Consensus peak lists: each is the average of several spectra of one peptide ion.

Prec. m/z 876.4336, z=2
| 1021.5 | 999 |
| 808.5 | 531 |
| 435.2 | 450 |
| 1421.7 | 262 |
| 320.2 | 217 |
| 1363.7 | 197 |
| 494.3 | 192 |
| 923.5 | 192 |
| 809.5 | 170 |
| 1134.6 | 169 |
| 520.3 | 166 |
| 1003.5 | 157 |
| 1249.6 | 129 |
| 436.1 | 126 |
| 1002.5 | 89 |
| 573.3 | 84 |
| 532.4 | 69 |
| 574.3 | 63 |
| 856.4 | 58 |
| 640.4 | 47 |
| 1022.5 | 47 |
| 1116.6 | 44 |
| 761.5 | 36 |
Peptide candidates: {"AIFGDDLPDNSLFTAR": "good"}
Mods: none | Calculated monoisotopic mass: 1750.8526 Da | Source protein: Uncharacterized oxidoreductase YdfI (ydfI, P77260) | Position in protein: 448-463 | Residues the ladder does not order: A1-G4, D5-P8, N10-L12, F13-R16
Matched peaks: {"y7": 808.5, "y12": 1363.7, "y4": 494.3, "y8": 923.5, "y7 13C": 809.5, "y9-NH3": 1003.5, "y9-H2O": 1002.5, "y10-NH3": 1116.6}

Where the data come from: Organism(s): Escherichia coli. The technique used to fragment the peptides was HCD. Fragment masses are of low resolution, good to about 0.5 m/z.